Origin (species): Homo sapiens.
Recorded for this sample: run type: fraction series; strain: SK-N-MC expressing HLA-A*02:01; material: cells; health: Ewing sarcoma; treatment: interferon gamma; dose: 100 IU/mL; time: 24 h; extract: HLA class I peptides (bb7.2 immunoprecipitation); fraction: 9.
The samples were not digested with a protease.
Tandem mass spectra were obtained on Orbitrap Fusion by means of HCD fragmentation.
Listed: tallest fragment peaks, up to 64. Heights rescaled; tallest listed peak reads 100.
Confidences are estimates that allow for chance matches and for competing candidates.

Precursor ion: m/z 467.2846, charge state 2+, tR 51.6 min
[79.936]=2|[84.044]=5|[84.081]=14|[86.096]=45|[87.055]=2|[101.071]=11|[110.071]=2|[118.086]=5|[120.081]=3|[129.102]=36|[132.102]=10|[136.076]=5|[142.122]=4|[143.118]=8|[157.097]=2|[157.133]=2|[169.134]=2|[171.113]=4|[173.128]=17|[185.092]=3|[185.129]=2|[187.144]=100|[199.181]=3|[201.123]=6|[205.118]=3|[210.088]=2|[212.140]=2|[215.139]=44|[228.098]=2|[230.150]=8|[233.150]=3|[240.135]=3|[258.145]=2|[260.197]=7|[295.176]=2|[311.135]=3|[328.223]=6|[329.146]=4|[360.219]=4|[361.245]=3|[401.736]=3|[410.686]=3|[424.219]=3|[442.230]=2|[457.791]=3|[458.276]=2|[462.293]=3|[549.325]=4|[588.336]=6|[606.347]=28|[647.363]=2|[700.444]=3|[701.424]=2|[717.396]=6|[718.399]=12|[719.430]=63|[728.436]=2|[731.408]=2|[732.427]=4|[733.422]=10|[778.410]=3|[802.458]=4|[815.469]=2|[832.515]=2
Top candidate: TLLGSTTKI
Match confidence: 0.99
Elemental formula: C41H76N10O14 | Explained intensity: 66% | Backbone bonds with an ion: 8 of 8 | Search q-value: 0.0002 | Protein's organism: Homo sapiens | Neutral mass: 932.555 Da | Order taken from the database: none
Explained peaks:
y1: 132.102
y2: 260.197
y3: 361.245
y4: 462.293
y5: 549.325
y6: 606.347
y7: 719.430
y7(2+): 360.219
y8: 832.515
b2: 215.139
b3: 328.223
b8(2+): 401.736
y6-H2O: 588.336
y7-H2O: 701.424
a2: 187.144
precursor-H2O(2+): 458.276
int LG-CO: 143.118
int LG: 171.113
int TK-H2O: 212.140
int TK: 230.150
int LGS-H2O: 240.135
int LGS: 258.145
K-NH3 immonium: 84.081
L/I immonium: 86.096